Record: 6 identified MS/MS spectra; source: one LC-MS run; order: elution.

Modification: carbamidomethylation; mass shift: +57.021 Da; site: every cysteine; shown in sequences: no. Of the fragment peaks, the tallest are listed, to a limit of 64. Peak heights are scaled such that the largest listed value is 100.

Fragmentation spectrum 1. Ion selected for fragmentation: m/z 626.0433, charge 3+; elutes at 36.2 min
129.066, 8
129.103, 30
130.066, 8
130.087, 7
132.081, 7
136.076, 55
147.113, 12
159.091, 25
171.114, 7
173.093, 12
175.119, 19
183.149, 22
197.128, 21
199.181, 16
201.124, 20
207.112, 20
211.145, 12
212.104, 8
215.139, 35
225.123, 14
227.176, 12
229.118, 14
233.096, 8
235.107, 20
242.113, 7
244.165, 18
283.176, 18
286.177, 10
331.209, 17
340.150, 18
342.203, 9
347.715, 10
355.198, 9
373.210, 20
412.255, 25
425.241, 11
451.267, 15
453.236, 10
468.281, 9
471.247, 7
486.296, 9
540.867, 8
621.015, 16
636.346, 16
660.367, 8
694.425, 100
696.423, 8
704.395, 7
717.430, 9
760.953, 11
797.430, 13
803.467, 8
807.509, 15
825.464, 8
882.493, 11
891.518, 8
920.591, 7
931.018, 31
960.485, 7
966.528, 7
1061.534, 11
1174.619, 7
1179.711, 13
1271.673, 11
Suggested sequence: EIDILISTALIPGKPAPK
Confidence in the match: 90%
Calculated mass: 1875.1081 Da
Explained intensity: 40%
Residues whose order the peaks leave open: E1-I4, S7-A9, P12-K14, P15-A16
Explained peaks:
129.066, 8 unknown
129.103, 30 y1-H2O
130.066, 8 unknown
130.087, 7 y1-NH3
132.081, 7 unknown
136.076, 55 unknown
147.113, 12 y1
159.091, 25 unknown
171.114, 7 unknown
173.093, 12 unknown
175.119, 19 unknown
183.149, 22 unknown
197.128, 21 unknown
199.181, 16 unknown
201.124, 20 unknown
207.112, 20 unknown
211.145, 12 unknown
212.104, 8 unknown
215.139, 35 a2
225.123, 14 b2-H2O
227.176, 12 unknown
229.118, 14 unknown
233.096, 8 unknown
235.107, 20 unknown
242.113, 7 unknown
244.165, 18 y2
283.176, 18 int(PGK)
286.177, 10 int(TAL)
331.209, 17 unknown
340.150, 18 b3-H2O
342.203, 9 int(IDI)
347.715, 10 y7^2
355.198, 9 unknown
373.210, 20 int(ISTA)
412.255, 25 y4
425.241, 11 unknown
451.267, 15 int(PGKPA)
453.236, 10 b4-H2O
468.281, 9 unknown
471.247, 7 b4
486.296, 9 unknown
540.867, 8 unknown
621.015, 16 unknown
636.346, 16 unknown
660.367, 8 unknown
694.425, 100 y7
696.423, 8 unknown
704.395, 7 unknown
717.430, 9 unknown
760.953, 11 unknown
797.430, 13 unknown
803.467, 8 unknown
807.509, 15 y8
825.464, 8 unknown
882.493, 11 unknown
891.518, 8 unknown
920.591, 7 y9
931.018, 31 unknown
960.485, 7 unknown
966.528, 7 unknown
1061.534, 11 unknown
1174.619, 7 unknown
1179.711, 13 y12
1271.673, 11 unknown

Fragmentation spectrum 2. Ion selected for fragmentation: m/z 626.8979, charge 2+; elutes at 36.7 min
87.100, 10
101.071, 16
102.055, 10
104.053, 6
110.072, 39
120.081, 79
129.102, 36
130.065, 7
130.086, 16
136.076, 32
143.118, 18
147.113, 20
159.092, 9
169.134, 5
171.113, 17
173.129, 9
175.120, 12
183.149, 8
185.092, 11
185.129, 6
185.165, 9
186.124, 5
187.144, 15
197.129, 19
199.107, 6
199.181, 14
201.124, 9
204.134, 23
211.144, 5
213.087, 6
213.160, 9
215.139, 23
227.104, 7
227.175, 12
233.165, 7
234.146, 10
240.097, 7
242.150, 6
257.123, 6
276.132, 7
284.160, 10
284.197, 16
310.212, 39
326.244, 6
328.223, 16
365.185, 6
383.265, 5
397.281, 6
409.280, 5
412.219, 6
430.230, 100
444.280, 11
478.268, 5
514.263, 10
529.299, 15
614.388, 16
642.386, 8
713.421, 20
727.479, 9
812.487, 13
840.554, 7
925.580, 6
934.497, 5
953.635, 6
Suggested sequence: LTILVAIVPEGK
Confidence in the match: 99%
Calculated mass: 1251.7802 Da
Explained intensity: 46%
Residues whose order the peaks leave open: L1-T2, P9-E10
Explained peaks:
87.100, 10 unknown
101.071, 16 unknown
102.055, 10 imm E
104.053, 6 unknown
110.072, 39 unknown
120.081, 79 unknown
129.102, 36 y1-H2O
130.065, 7 unknown
130.086, 16 y1-NH3
136.076, 32 unknown
143.118, 18 unknown
147.113, 20 y1
159.092, 9 unknown
169.134, 5 unknown
171.113, 17 unknown
173.129, 9 unknown
175.120, 12 unknown
183.149, 8 unknown
185.092, 11 unknown
185.129, 6 unknown
185.165, 9 unknown
186.124, 5 y2-H2O
187.144, 15 a2
197.129, 19 b2-H2O
199.107, 6 unknown
199.181, 14 unknown
201.124, 9 unknown
204.134, 23 y2
211.144, 5 unknown
213.087, 6 unknown
213.160, 9 unknown
215.139, 23 b2
227.104, 7 unknown
227.175, 12 unknown
233.165, 7 unknown
234.146, 10 unknown
240.097, 7 unknown
242.150, 6 unknown
257.123, 6 unknown
276.132, 7 unknown
284.160, 10 unknown
284.197, 16 int(LVA)
310.212, 39 b3-H2O
326.244, 6 int(ILV)
328.223, 16 b3
365.185, 6 unknown
383.265, 5 int(VAIV)
397.281, 6 int(ILVA)
409.280, 5 unknown
412.219, 6 y4-H2O
430.230, 100 y4
444.280, 11 unknown
478.268, 5 unknown
514.263, 10 unknown
529.299, 15 y5
614.388, 16 unknown
642.386, 8 y6
713.421, 20 y7
727.479, 9 unknown
812.487, 13 y8
840.554, 7 unknown
925.580, 6 y9
934.497, 5 unknown
953.635, 6 unknown

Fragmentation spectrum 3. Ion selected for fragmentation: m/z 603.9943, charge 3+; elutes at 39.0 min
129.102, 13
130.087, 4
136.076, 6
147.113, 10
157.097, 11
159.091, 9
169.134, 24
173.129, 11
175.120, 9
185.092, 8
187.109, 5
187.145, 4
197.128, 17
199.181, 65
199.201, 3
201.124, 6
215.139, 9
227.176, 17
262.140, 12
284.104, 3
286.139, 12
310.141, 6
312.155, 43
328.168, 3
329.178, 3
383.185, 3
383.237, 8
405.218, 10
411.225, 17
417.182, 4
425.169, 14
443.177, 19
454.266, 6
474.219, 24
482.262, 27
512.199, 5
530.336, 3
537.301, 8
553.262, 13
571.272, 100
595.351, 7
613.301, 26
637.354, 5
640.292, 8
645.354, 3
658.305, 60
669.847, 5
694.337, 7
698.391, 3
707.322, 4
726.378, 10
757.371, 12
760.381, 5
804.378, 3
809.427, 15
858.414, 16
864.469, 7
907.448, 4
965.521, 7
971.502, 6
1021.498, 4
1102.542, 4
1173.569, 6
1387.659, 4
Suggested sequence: IIPVDVAMLTVSPPDDK
Confidence in the match: 99%
Calculated mass: 1808.9594 Da
Explained intensity: 78%
Residues whose order the peaks leave open: P3-V4, D5-V6, P14-D15
Explained peaks:
129.102, 13 y1-H2O
130.087, 4 y1-NH3
136.076, 6 unknown
147.113, 10 y1
157.097, 11 int(SP-CO)
159.091, 9 unknown
169.134, 24 int(PV-CO)
173.129, 11 int(TV-CO)
175.120, 9 unknown
185.092, 8 int(SP)
187.109, 5 int(VS)
187.145, 4 int(LT-CO)
197.128, 17 int(PV)
199.181, 65 a2
199.201, 3 unknown
201.124, 6 int(TV)
215.139, 9 int(LT)
227.176, 17 b2
262.140, 12 y2
284.104, 3 unknown
286.139, 12 y5^2
310.141, 6 int(PPD)
312.155, 43 int(PVD)
328.168, 3 unknown
329.178, 3 unknown
383.185, 3 unknown
383.237, 8 unknown
405.218, 10 unknown
411.225, 17 int(PVDV)
417.182, 4 int(DVAM)
425.169, 14 int(PPDD)
443.177, 19 unknown
454.266, 6 unknown
474.219, 24 y4
482.262, 27 int(PVDVA)
512.199, 5 unknown
530.336, 3 unknown
537.301, 8 unknown
553.262, 13 y5-H2O
571.272, 100 y5
595.351, 7 unknown
613.301, 26 int(PVDVAM)
637.354, 5 unknown
640.292, 8 y6-H2O
645.354, 3 unknown
658.305, 60 y6
669.847, 5 unknown
694.337, 7 y13^2
698.391, 3 unknown
707.322, 4 unknown
726.378, 10 unknown
757.371, 12 y7
760.381, 5 unknown
804.378, 3 unknown
809.427, 15 unknown
858.414, 16 y8
864.469, 7 unknown
907.448, 4 unknown
965.521, 7 unknown
971.502, 6 y9
1021.498, 4 unknown
1102.542, 4 y10
1173.569, 6 y11
1387.659, 4 y13

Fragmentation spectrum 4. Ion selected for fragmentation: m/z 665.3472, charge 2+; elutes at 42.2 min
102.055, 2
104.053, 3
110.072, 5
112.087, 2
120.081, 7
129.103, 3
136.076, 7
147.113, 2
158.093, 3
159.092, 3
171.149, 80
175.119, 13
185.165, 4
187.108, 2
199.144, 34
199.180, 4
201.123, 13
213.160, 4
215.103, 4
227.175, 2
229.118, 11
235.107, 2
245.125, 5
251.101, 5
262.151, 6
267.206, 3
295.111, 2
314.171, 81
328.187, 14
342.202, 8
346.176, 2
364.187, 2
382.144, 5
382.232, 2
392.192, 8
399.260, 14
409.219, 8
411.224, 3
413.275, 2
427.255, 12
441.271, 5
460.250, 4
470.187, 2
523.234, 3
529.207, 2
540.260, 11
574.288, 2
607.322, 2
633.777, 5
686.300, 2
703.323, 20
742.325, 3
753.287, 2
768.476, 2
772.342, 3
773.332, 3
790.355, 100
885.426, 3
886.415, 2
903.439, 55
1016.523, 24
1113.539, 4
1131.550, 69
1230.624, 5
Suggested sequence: VVDLISYMFSR
Confidence in the match: 99%
Calculated mass: 1328.6799 Da
Explained intensity: 92%
Residues whose order the peaks leave open: none
Explained peaks:
102.055, 2 unknown
104.053, 3 imm M
110.072, 5 unknown
112.087, 2 imm R-NH3
120.081, 7 imm F
129.103, 3 unknown
136.076, 7 imm Y
147.113, 2 unknown
158.093, 3 y1-NH3
159.092, 3 unknown
171.149, 80 a2
175.119, 13 y1
185.165, 4 unknown
187.108, 2 int(VD-CO)
199.144, 34 b2
199.180, 4 int(LI-CO)
201.123, 13 int(IS)
213.160, 4 unknown
215.103, 4 int(VD)
227.175, 2 int(LI)
229.118, 11 int(DL)
235.107, 2 int(FS)
245.125, 5 y2-NH3
251.101, 5 int(SY)
262.151, 6 y2
267.206, 3 unknown
295.111, 2 int(YM)
314.171, 81 b3
328.187, 14 int(VDL)
342.202, 8 int(DLI)
346.176, 2 int(ISY-H2O)
364.187, 2 int(ISY)
382.144, 5 int(SYM)
382.232, 2 unknown
392.192, 8 y3-NH3
399.260, 14 a4
409.219, 8 y3
411.224, 3 unknown
413.275, 2 unknown
427.255, 12 b4
441.271, 5 int(VDLI)
460.250, 4 unknown
470.187, 2 unknown
523.234, 3 y4-NH3
529.207, 2 int(SYMF)
540.260, 11 y4
574.288, 2 unknown
607.322, 2 unknown
633.777, 5 unknown
686.300, 2 y5-NH3
703.323, 20 y5
742.325, 3 unknown
753.287, 2 unknown
768.476, 2 unknown
772.342, 3 y6-H2O
773.332, 3 y6-NH3
790.355, 100 y6
885.426, 3 y7-H2O
886.415, 2 y7-NH3
903.439, 55 y7
1016.523, 24 y8
1113.539, 4 y9-H2O
1131.550, 69 y9
1230.624, 5 y10

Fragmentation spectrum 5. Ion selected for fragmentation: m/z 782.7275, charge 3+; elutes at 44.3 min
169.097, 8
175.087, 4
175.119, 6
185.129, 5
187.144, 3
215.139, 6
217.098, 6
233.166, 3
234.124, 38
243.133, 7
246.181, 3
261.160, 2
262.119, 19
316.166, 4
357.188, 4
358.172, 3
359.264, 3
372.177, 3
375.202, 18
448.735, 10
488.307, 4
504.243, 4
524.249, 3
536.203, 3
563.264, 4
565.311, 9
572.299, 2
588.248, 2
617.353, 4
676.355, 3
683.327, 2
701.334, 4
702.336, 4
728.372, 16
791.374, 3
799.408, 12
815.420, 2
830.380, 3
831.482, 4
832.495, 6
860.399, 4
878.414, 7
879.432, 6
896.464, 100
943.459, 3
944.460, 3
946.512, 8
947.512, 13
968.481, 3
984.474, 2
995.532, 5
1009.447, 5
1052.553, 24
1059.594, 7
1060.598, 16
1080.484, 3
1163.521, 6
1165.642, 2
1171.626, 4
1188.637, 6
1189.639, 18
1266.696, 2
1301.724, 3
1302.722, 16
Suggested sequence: LAACFLDSMATLGVPAYGYGLR
Confidence in the match: 99%
Calculated mass: 2345.1548 Da
Explained intensity: 49%
Residues whose order the peaks leave open: L1-A2, A3-F5, G18-L21
Explained peaks:
169.097, 8 int(PA)
175.087, 4 unknown
175.119, 6 y1
185.129, 5 b2
187.144, 3 int(TL-CO)
215.139, 6 int(TL)
217.098, 6 unknown
233.166, 3 int(FL-CO)
234.124, 38 unknown
243.133, 7 unknown
246.181, 3 unknown
261.160, 2 int(FL)
262.119, 19 unknown
316.166, 4 unknown
357.188, 4 unknown
358.172, 3 unknown
359.264, 3 unknown
372.177, 3 unknown
375.202, 18 unknown
448.735, 10 y8^2
488.307, 4 unknown
504.243, 4 unknown
524.249, 3 unknown
536.203, 3 unknown
563.264, 4 b5
565.311, 9 y5
572.299, 2 unknown
588.248, 2 unknown
617.353, 4 unknown
676.355, 3 b6
683.327, 2 unknown
701.334, 4 unknown
702.336, 4 unknown
728.372, 16 y6
791.374, 3 b7
799.408, 12 y7
815.420, 2 unknown
830.380, 3 unknown
831.482, 4 unknown
832.495, 6 unknown
860.399, 4 b8-H2O
878.414, 7 b8
879.432, 6 y8-NH3
896.464, 100 y8
943.459, 3 unknown
944.460, 3 unknown
946.512, 8 unknown
947.512, 13 unknown
968.481, 3 unknown
984.474, 2 unknown
995.532, 5 y9
1009.447, 5 b9
1052.553, 24 y10
1059.594, 7 unknown
1060.598, 16 unknown
1080.484, 3 b10
1163.521, 6 b11-H2O
1165.642, 2 y11
1171.626, 4 unknown
1188.637, 6 unknown
1189.639, 18 unknown
1266.696, 2 y12
1301.724, 3 unknown
1302.722, 16 unknown

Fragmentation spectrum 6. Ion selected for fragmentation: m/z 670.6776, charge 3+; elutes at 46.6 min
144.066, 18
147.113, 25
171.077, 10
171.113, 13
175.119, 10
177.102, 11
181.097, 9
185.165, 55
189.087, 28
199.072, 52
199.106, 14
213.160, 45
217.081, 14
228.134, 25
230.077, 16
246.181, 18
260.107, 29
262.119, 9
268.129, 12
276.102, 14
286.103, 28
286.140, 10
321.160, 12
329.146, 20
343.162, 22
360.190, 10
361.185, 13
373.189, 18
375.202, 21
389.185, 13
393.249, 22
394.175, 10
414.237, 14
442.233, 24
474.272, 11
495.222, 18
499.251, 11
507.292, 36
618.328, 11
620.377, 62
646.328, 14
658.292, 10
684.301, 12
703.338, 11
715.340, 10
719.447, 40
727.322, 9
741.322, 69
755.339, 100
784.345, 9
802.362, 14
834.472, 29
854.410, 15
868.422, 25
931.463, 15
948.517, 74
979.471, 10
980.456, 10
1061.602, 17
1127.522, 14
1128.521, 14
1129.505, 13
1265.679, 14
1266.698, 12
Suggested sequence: DTSPTSGVGFINDVLNFVK
Confidence in the match: 99%
Calculated mass: 2009.0106 Da
Explained intensity: 46%
Residues whose order the peaks leave open: D1-T2, S3-V8
Explained peaks:
144.066, 18 unknown
147.113, 25 y1
171.077, 10 unknown
171.113, 13 unknown
175.119, 10 unknown
177.102, 11 unknown
181.097, 9 unknown
185.165, 55 unknown
189.087, 28 a2
199.072, 52 b2-H2O
199.106, 14 unknown
213.160, 45 unknown
217.081, 14 b2
228.134, 25 unknown
230.077, 16 unknown
246.181, 18 y2
260.107, 29 unknown
262.119, 9 unknown
268.129, 12 int(TSP-H2O)
276.102, 14 unknown
286.103, 28 b3-H2O
286.140, 10 int(TSP)
321.160, 12 unknown
329.146, 20 int(NDV)
343.162, 22 int(IND)
360.190, 10 unknown
361.185, 13 int(NFV)
373.189, 18 unknown
375.202, 21 int(FIN)
389.185, 13 unknown
393.249, 22 y3
394.175, 10 unknown
414.237, 14 unknown
442.233, 24 int(INDV)
474.272, 11 int(VLNF)
495.222, 18 unknown
499.251, 11 int(PTSGVG)
507.292, 36 y4
618.328, 11 unknown
620.377, 62 y5
646.328, 14 unknown
658.292, 10 unknown
684.301, 12 unknown
703.338, 11 unknown
715.340, 10 unknown
719.447, 40 y6
727.322, 9 b8-H2O
741.322, 69 unknown
755.339, 100 unknown
784.345, 9 b9-H2O
802.362, 14 b9
834.472, 29 y7
854.410, 15 unknown
868.422, 25 unknown
931.463, 15 unknown
948.517, 74 y8
979.471, 10 unknown
980.456, 10 unknown
1061.602, 17 y9
1127.522, 14 unknown
1128.521, 14 unknown
1129.505, 13 unknown
1265.679, 14 y11
1266.698, 12 unknown
Another precursor seems to contribute: VLM[+15.9949]QLPYSSCK, 2+, precursor 671.33. Ions: 213.160: b2, 394.175: y3, 741.322: y6, 854.410: y7, 1129.505: y9

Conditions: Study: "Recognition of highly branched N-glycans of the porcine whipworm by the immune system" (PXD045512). The sample was prepared from Trichuris suis. Proteins were subjected to digestion with trypsin. Acquisition instrument: Q Exactive.